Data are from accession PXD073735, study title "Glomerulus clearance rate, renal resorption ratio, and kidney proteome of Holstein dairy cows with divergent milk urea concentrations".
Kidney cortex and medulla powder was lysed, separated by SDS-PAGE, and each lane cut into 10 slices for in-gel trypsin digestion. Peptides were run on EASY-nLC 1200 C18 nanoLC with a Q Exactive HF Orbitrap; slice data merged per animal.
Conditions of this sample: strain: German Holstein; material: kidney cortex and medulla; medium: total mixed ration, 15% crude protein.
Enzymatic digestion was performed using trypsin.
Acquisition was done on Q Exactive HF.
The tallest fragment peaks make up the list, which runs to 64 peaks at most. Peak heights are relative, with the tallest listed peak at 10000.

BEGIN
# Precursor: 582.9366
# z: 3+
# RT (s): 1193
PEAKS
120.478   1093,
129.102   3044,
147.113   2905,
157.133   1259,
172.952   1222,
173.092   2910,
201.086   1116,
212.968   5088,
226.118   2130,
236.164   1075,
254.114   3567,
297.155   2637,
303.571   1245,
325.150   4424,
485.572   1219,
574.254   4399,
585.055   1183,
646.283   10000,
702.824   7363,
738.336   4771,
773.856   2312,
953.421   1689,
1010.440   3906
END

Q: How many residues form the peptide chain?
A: The peptide is 17 residues long.

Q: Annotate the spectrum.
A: 147.113 is y1; 953.421 is y8; 1010.440 is y9; 574.254 is y10++; 646.283 is y12++; 702.824 is y13++; 738.336 is y14++; 773.856 is y15++; 201.086 is b2; 129.102 is y1-H2O; 254.114 is b3-H2O; 325.150 is b4-H2O; 173.092 is a2

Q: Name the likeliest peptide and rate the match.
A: EAAALGSHGSC(+71.04)STEVEK 99%

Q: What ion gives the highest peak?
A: m/z 646.283, ion y12++, the last 12 residues (GSHGSCSTEVEK), charge 2+.

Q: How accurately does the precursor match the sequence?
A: Error -0.6 ppm vs. calculated m/z 582.9370.

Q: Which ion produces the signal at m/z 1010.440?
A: The peak at m/z 1010.440 comes from y9, that is, the last 9 residues (GSCSTEVEK), charge 1+.